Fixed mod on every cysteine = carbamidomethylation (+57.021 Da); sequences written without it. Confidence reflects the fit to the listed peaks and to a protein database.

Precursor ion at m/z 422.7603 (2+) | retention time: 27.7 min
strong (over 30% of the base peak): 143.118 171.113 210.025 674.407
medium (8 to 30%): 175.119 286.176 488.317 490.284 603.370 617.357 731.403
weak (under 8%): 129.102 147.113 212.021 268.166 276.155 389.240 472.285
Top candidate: AVALTLEK
Confidence: 99%
Other possibilities: none close
Modified residues: none
Elemental formula: C38H69N9O12
Calculated monoisotopic mass: 843.5066 Da
Mass error: -0.6 ppm
Explained intensity: 70%
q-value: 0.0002
Protein: Dihydrolipoamide acetyltransferase component of pyruvate dehydrogenase complex (BN1205_000210, V4ZM53)
Neutral mass: 843.506 Da
Peak identities:
* 129.102 = y1-H2O
* 143.118 = a2
* 147.113 = y1
* 171.113 = b2
* 268.166 = internal ALT-H2O
* 276.155 = y2
* 286.176 = internal ALT
* 389.240 = y3
* 490.284 = y4
* 603.370 = y5
* 674.407 = y6

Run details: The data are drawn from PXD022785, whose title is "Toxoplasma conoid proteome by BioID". Sample origin: Toxoplasma gondii RH. The study sought to identify conoid-associated proteins in Toxoplasma gondii tachyzoites by proximity biotinylation (BioID). Three apical bait proteins (SAS6L, RNG2, MORN3) were fused to the biotin ligase BirA*, and streptavidin-enriched proteins were compared with those from the untagged parental line by label-free spectral counting. The sample: strain: RH Δku80 TATi; material: tachyzoites; treatment: biotin; dose: 150 µM; time: 24 h; medium: ED1 medium in human foreskin fibroblasts; extract: streptavidin pulldown. Enzymatic digestion was performed using trypsin. Spectrometer: Q Exactive.